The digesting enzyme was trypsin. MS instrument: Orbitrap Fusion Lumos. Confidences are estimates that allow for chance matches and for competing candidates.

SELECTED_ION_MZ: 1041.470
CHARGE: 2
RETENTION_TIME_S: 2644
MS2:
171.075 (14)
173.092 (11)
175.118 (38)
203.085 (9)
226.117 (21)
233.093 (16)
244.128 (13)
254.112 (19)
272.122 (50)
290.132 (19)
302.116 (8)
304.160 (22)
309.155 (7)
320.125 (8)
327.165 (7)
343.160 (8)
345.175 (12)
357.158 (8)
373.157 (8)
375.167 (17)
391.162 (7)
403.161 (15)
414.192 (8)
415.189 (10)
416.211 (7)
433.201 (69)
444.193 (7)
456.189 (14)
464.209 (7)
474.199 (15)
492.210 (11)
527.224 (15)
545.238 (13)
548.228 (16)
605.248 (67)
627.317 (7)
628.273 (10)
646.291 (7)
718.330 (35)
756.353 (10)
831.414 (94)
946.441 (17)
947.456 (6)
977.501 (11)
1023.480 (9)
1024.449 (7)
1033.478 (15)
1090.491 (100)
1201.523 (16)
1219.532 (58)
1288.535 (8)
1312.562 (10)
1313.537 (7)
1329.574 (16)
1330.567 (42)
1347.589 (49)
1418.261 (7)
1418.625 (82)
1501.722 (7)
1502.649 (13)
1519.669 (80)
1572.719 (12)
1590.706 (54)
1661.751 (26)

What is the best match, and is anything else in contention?
1. TSTMAATAQEGSDLLGDEER, confident

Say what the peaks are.
171.08: b2-18, 173.09: internal-AT, 175.12: y1, 203.09: internal-MA, 226.12: internal-AAT-18, 233.09: internal-TM, 244.13: internal-AAT, 272.12: b3-18, 290.13: b3, 302.12: internal-STM-18, 304.16: y2, 320.13: internal-STM, 375.17: internal-TMAA, 391.16: internal-STMA, 403.16: b4-18, 415.19: y3-18, 433.20: y3, 474.20: b5-18, 492.21: b5, 545.24: b6-18, 548.23: y4, 605.25: y5, 718.33: y6, 831.41: y7, 946.44: y8, 1033.48: y9, 1090.49: y10, 1201.52: y11-18, 1219.53: y11, 1329.57: y12-18, 1330.57: y12-17, 1347.59: y12, 1418.63: y13, 1502.65: y14-17, 1519.67: y14, 1572.72: y15-18, 1590.71: y15, 1661.75: y16

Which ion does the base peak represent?
At m/z 1090.491 the ion is y10, which denotes the last 10 residues (GSDLLGDEER), charge 1+.

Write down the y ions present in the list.
y1, y2, y3, y4, y5, y6, y7, y8, y9, y10, y11, y12, y13, y14, y15 and y16.